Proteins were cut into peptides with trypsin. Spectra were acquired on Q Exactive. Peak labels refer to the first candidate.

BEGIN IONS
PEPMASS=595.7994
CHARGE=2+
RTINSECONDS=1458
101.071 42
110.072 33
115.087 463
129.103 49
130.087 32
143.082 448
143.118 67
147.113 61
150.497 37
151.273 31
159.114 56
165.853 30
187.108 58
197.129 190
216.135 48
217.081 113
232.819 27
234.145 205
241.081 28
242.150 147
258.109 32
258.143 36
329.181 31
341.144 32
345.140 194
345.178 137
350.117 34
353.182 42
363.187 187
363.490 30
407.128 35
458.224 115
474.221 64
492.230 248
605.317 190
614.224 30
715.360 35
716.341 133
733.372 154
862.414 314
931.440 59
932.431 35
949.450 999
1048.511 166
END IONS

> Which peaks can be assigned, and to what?
| m/z | ion |
|---|---|
| 147.11 | y1 +K |
| 234.15 | y2 +S |
| 363.19 | y3 +E |
| 492.23 | y4 +E |
| 605.32 | y5 +I |
| 733.37 | y6 +Q |
| 862.41 | y7 +E |
| 949.45 | y8 +S |
| 1048.51 | y9 +V |
| 143.08 | b2 +AA |
| 242.15 | b3 +V |
| 329.18 | b4 +S |
| 458.22 | b5 +E |
| 129.10 | y1-H2O |
| 130.09 | y1-NH3 |
| 216.14 | y2-H2O |
| 345.18 | y3-H2O |
| 474.22 | y4-H2O |
| 715.36 | y6-H2O |
| 716.34 | y6-NH3 |
| 931.44 | y8-H2O |
| 932.43 | y8-NH3 |
| 115.09 | a2 |
| 159.11 | int. VS-CO |
| 187.11 | int. VS |
| 217.08 | int. SE |
| 258.11 | int. EQ |
| 258.14 | int. AVS |
| 345.14 | int. SEQ |
| 101.07 | immonium Q |

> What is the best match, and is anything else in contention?
AAVSEQIEESK - firm, 99%

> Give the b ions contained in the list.
b2, b3, b4 and b5.

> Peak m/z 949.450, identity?
At m/z 949.450 the ion is y8, which denotes the last 8 residues (SEQIEESK), charge 1+.

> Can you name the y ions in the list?
y1, y2, y3, y4, y5, y6, y7, y8 and y9.